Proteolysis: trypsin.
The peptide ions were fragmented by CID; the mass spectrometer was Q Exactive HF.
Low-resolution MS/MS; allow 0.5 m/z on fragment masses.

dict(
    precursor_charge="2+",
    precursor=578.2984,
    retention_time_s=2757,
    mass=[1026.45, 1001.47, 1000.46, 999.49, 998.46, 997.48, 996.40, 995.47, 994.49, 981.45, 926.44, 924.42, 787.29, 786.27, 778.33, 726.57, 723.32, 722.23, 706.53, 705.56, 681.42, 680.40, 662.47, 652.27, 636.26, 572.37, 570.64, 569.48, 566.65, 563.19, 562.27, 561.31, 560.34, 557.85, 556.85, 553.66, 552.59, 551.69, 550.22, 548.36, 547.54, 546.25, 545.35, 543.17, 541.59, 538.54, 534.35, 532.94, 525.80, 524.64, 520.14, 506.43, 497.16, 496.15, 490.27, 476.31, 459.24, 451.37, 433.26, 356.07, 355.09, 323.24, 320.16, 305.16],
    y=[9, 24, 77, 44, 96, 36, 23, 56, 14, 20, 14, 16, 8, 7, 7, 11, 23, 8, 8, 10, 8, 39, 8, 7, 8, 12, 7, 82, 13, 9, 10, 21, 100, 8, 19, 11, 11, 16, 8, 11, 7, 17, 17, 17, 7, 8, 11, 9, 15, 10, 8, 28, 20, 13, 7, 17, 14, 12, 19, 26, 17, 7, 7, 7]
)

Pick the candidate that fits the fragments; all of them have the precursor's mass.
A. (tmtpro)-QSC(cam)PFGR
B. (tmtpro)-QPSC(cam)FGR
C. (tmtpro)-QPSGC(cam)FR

Which one? A, (tmtpro)-QSC(cam)PFGR.

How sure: 95%
Peaks accounted for: 569.48: parent-H2O++, 680.40: b3, 723.32: y6, 981.45: b6, 433.26: b1, 476.31: y4, 924.42: b5, 459.24: y4-NH3, 681.42: b3 iso1, 636.26: y5, 652.27: a3